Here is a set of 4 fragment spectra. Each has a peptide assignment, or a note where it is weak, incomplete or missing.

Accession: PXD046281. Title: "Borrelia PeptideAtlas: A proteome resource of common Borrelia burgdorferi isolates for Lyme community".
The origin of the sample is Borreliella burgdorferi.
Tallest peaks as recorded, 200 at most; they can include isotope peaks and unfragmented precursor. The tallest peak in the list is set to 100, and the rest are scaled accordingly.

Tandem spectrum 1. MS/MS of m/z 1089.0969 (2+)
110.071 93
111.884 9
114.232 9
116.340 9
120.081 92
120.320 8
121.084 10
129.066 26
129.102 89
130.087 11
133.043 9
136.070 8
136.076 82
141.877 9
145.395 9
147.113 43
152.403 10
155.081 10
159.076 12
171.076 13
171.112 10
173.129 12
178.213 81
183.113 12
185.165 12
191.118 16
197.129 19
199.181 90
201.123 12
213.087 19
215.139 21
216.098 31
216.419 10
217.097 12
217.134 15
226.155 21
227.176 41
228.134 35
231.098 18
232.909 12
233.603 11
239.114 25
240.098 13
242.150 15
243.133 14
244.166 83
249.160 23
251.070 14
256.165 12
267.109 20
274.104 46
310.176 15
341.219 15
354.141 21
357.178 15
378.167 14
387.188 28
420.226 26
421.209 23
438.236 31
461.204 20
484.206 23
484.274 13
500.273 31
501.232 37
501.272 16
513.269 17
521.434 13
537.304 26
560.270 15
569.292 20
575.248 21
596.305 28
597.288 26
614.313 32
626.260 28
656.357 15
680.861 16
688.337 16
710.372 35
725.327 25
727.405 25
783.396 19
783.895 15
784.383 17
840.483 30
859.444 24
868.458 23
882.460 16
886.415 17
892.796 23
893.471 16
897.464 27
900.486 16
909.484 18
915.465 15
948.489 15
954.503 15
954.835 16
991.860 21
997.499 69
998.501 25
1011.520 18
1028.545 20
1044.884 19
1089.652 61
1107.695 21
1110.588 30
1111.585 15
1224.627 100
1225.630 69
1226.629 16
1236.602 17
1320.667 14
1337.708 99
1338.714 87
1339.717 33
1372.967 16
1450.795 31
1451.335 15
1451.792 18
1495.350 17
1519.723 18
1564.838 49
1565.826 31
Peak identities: -
Candidate peptides: unknown
Observed mass: 2176.179 Da

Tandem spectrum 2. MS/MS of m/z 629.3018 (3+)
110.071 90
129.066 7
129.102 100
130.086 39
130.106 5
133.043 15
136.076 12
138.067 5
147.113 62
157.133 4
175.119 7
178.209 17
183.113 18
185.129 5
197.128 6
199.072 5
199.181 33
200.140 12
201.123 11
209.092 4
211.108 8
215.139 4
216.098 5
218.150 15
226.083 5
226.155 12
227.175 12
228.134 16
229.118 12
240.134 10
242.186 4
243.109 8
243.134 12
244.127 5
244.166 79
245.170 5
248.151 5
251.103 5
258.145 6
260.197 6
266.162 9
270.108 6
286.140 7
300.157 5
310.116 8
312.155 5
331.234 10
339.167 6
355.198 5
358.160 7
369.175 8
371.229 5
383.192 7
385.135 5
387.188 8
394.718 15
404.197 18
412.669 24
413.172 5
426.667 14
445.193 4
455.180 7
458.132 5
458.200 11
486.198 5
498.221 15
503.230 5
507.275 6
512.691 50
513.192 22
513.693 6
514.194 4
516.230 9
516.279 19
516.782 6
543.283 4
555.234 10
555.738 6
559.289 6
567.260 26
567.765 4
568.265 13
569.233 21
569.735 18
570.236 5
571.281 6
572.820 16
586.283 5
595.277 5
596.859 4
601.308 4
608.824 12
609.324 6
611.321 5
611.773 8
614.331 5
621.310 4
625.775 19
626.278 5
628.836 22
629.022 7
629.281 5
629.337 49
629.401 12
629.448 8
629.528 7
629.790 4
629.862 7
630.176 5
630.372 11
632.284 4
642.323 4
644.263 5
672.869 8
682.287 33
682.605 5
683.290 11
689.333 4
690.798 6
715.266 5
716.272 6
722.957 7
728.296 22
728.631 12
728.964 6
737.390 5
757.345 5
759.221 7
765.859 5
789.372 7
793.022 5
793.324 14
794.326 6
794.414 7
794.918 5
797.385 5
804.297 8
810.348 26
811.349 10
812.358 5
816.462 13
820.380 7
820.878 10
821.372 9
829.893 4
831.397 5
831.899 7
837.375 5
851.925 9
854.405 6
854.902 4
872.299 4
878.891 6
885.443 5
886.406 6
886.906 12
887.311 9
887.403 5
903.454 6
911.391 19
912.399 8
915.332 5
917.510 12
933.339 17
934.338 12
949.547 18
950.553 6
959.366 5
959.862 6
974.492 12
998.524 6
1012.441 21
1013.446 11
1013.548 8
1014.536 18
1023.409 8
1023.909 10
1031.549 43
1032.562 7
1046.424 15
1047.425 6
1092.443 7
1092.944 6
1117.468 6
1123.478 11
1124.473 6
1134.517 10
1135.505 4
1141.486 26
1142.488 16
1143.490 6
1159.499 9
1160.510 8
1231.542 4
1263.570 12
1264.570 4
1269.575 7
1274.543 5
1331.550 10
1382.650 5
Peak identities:
147.11  y1 +K
244.17  y2 +P
404.20  y3 +C(+57.02)
567.26  y4 +Y
682.29  y5 +D
810.35  y6 +Q
911.39  y7 +T
1012.44  y8 +T
1141.49  y9 +E
1269.58  y10 +K
886.41  y14^2
228.13  b2 +LN
503.23  b4 +QM(+15.99)
974.49  b8
129.10  y1-H2O
130.09  y1-NH3
226.16  y2-H2O
793.32  y6-NH3
1123.48  y9-H2O
820.38  y13-H2O^2
854.41  y14-CH4SO^2
211.11  b2-NH3
339.17  b3-NH3
486.20  b4-NH3
200.14  a2
371.23  internal LKE
133.04  imm. C(cam)
136.08  imm. Y
130.11  y1-H2O 13C
245.17  y2 13C
568.27  y4 13C
683.29  y5 13C
794.33  y6-NH3 13C
811.35  y6 13C
812.36  y6 13C2
820.88  y13-H2O^2 13C
821.37  y13-H2O^2 13C2
854.90  y14-CH4SO^2 13C
886.91  y14^2 13C
887.40  y14^2 13C2
912.40  y7 13C
1013.45  y8 13C
1124.47  y9-H2O 13C
1142.49  y9 13C
1143.49  y9 13C2
Candidate peptides:
- LNQM(+15.99)LKETTQDYC(+57.02)PK picked at isotope +1 (firm)
Observed mass: 1884.884 Da (M+1 peak); Stretches of unproven order: Q3-M4

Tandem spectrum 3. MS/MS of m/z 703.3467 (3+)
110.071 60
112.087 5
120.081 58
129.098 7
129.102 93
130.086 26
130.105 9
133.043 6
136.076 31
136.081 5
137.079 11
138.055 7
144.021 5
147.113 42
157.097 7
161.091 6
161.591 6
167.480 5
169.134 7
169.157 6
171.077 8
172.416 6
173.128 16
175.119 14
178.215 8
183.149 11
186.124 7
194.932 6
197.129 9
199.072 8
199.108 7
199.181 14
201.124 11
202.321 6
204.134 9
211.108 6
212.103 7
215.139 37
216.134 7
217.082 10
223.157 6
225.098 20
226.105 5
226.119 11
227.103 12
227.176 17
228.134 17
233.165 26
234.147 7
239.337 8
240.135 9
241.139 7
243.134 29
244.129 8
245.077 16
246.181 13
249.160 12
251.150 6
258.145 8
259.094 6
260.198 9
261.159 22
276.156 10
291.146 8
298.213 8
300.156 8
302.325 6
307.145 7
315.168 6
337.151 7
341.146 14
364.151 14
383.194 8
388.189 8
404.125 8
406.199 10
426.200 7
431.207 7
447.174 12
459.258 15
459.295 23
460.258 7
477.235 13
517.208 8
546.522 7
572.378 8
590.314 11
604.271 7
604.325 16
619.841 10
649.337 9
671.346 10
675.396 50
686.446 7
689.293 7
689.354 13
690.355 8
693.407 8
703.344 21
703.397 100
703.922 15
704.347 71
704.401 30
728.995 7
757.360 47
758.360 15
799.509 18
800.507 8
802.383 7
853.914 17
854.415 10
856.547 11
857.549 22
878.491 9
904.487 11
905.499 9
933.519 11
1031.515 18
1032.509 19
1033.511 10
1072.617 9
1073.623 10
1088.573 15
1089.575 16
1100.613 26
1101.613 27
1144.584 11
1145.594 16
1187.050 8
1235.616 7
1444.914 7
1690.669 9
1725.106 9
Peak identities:
147.11  y1 +K
246.18  y2 +V
173.13  y3^2 +V
459.30  y4 +N
572.38  y5 +I
799.51  y7 +NL
1088.57  y9 +C(+57.02)E
1235.62  y10 +M(+15.99)
243.13  b2 +IE
431.21  b4 +TS
689.29  b6 +EE
802.38  b7 +I
129.10  y1-H2O
130.09  y1-NH3
215.14  a2
703.34  precursor^3
133.04  imm. C(cam)
130.11  y1-H2O 13C
800.51  y7 13C
1089.58  y9 13C
Candidate peptides:
- IETSEEIAM(+15.99)C(+57.02)ENLINVVK (firm)
Observed mass: 2107.018 Da; Stretches of unproven order: I1-E2, T3-S4, C10-E11, N12-L13

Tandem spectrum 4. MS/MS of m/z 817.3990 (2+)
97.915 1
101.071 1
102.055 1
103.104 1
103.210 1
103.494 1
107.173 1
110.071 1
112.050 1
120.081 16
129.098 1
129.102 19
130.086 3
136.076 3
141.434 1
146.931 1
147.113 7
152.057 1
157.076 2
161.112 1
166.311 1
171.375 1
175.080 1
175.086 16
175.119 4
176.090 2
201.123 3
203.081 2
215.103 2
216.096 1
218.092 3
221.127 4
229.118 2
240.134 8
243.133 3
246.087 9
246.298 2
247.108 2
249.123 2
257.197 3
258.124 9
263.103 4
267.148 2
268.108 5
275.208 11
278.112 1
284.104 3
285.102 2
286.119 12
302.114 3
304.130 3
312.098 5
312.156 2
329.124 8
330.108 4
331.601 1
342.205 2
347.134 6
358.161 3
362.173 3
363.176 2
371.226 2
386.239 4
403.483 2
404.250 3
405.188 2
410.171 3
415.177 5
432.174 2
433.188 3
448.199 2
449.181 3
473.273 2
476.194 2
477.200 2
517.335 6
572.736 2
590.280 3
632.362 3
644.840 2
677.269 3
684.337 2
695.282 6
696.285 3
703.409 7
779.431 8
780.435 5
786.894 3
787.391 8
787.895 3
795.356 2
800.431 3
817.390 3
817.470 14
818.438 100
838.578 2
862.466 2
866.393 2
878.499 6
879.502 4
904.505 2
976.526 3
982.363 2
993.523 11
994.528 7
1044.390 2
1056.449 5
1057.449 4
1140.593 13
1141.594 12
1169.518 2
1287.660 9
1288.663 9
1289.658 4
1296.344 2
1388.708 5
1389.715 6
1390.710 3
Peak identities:
147.11  y1 +K
275.21  y2 +K
404.25  y3 +E
517.34  y4 +L
632.36  y5 +D
779.43  y6 +F
878.50  y7 +V
993.52  y8 +D
1140.59  y9 +F
1287.66  y10 +F
1388.71  y11 +T
129.10  y1-H2O
130.09  y1-NH3
257.20  y2-H2O
386.24  y3-H2O
358.16  internal DLE
362.17  internal FDV
371.23  internal LEK
410.17  internal FFD
477.20  internal DVFD
102.06  imm. E
120.08  imm. F
780.44  y6 13C
879.50  y7 13C
994.53  y8 13C
1141.59  y9 13C
1288.66  y10 13C
1289.66  y10 13C2
1389.72  y11 13C
1390.71  y11 13C2
Candidate peptides:
- (+42.01)-W(+15.99)TFFDVFDLEKK picked at isotope +1 (firm)
Observed mass: 1632.783 Da (M+1 peak); Stretches of unproven order: none